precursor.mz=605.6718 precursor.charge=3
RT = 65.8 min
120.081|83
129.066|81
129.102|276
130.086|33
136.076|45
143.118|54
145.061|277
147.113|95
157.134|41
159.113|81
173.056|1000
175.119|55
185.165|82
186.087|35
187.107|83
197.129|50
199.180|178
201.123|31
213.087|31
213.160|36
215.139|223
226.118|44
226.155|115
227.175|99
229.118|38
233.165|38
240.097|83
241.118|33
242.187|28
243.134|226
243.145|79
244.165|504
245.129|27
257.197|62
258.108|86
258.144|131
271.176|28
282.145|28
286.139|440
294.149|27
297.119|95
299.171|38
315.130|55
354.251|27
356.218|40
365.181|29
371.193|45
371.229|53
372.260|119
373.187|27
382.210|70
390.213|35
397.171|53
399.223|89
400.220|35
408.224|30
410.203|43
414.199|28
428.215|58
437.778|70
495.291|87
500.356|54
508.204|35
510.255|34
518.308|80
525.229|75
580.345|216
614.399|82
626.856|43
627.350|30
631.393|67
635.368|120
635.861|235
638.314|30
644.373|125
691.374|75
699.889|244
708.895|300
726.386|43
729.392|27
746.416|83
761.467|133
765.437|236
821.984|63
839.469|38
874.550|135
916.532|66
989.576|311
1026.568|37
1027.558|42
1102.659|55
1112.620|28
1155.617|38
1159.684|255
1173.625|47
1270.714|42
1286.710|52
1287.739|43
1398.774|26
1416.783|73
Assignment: (carb)-EIIEQGIDLFNKKPK (prob. 99%)
Modifications: carbamylation on the N-terminus
Molecular formula: C82H135N21O25
Calculated monoisotopic mass: 1813.9938 Da
Intensity explained: 80%
Cleavages seen: 14 of 14
Protein: Brefeldin A-inhibited guanine nucleotide-exchange protein 1 (ARFGEF1, Q9Y6D6)
Position in protein: 700-714
Protein's organism: Homo sapiens
Neutral mass: 1813.994 Da
Order not fixed by the main ion series: none
Marked peaks:
120.081  imm. F
129.102  y1-H2O
130.086  y1-NH3
145.061  a1
147.113  y1
173.056  b1
186.087  internal QG
199.180  internal II-CO
201.123  internal ID-CO
215.139  internal IE-CO
226.155  y2-H2O
227.175  internal II
229.118  internal ID
240.097  internal EQ-H2O
243.134  internal IE
243.145  internal NK
244.165  y2
257.197  internal KK
258.108  internal EQ
258.144  a2
286.139  b2
297.119  internal EQG-H2O
299.171  internal QGI
315.130  internal EQG
354.251  y3-H2O
356.218  internal IIE
371.193  internal IEQ
371.229  a3
372.260  y3
390.213  internal FNK
399.223  b3
414.199  internal QGID
428.215  internal IEQG
437.778  y7²⁺
495.291  y8²⁺
500.356  y4
510.255  b4-H2O
518.308  internal FNKK
580.345  y10²⁺
614.399  y5
635.368  y11-H2O²⁺
635.861  y11-NH3²⁺
638.314  b5-H2O
644.373  y11²⁺
699.889  y12-H2O²⁺
708.895  y12²⁺
761.467  y6
765.437  y13²⁺
821.984  y14²⁺
874.550  y7
989.576  y8
1102.659  y9
1159.684  y10
1270.714  y11-NH3
1287.739  y11
1398.774  y12-H2O
1416.783  y12

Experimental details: The sample is from Homo sapiens. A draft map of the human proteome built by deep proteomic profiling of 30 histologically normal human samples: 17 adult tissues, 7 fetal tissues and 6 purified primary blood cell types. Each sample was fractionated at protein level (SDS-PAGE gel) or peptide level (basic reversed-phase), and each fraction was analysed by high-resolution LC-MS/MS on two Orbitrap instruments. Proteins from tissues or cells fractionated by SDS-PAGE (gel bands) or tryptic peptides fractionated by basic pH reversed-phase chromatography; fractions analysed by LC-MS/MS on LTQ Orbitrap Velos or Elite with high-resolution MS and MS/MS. The sample: clinical group: histologically normal; time: adult; material: natural killer cells; extract: basic reversed-phase peptide fractionation; method: basic reversed-phase fractionation, LTQ Orbitrap Elite; fraction: 19. Proteins were cut into peptides with trypsin. Fragmentation was done with HCD.